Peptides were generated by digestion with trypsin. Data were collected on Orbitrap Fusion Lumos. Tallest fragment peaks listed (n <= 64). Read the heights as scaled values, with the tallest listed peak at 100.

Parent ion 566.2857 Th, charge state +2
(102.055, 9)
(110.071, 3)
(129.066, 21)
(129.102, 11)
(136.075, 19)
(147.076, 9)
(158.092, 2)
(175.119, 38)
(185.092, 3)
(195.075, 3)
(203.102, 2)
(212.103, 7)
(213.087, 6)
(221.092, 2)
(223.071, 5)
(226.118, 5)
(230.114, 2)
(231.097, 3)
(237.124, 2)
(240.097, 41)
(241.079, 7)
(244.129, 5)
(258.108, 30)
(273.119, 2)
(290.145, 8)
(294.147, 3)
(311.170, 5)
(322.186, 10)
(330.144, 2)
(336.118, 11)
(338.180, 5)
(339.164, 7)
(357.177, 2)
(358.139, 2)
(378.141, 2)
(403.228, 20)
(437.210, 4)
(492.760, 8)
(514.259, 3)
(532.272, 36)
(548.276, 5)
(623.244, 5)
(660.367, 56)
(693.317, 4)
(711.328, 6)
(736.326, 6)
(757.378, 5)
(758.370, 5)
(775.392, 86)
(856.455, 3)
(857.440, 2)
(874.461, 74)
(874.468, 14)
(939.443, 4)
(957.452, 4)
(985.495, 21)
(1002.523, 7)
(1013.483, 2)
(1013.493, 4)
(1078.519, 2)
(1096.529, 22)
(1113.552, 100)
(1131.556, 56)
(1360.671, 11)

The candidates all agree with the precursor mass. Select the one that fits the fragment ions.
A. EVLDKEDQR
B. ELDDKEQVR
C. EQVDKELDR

C
The matched b and y ions number 4 for A, 3 for B and 11 for C.

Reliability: 99%
Peaks accounted for: a1 (102.055), y1-NH3 (158.092), y1 (175.119), a2 (230.114), b2-H2O (240.097), b2-NH3 (241.079), internal DK (244.129), b2 (258.108), y2-NH3 (273.119), y2 (290.145), b3-H2O (339.164), b3 (357.177), y3 (403.228), y8-H2O++ (492.760), y4-H2O (514.259), y4 (532.272), y5 (660.367), b6-H2O (711.328), y6-H2O (757.378), y6-NH3 (758.370), y6 (775.392), y7-H2O (856.455), y7-NH3 (857.440), y7 (874.461), b8-H2O (939.443), b8 (957.452), y8-NH3 (985.495), y8 (1002.523), p (1131.556)